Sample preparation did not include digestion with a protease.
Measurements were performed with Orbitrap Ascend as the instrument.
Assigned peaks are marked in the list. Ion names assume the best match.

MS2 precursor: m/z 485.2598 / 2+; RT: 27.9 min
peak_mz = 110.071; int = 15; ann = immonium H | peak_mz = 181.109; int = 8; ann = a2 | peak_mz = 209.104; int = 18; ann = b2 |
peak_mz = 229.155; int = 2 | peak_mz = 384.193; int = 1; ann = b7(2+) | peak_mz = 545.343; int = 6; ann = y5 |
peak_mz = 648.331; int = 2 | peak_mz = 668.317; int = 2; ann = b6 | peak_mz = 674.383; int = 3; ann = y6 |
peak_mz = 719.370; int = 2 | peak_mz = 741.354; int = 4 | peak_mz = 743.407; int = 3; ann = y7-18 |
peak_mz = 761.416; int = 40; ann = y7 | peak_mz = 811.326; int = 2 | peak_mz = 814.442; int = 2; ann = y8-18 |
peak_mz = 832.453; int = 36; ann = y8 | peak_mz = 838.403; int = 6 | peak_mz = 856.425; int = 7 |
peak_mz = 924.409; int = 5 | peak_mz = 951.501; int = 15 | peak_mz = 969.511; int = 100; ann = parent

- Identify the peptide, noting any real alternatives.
  HASESRVAL [0.99]

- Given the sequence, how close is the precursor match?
  Expected m/z 485.2592; deviation +1.1 ppm.

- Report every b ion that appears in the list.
  b2, b6 and b7.

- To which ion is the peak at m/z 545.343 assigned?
  At m/z 545.343: y5, corresponding to the last 5 residues (SRVAL), charge 1+.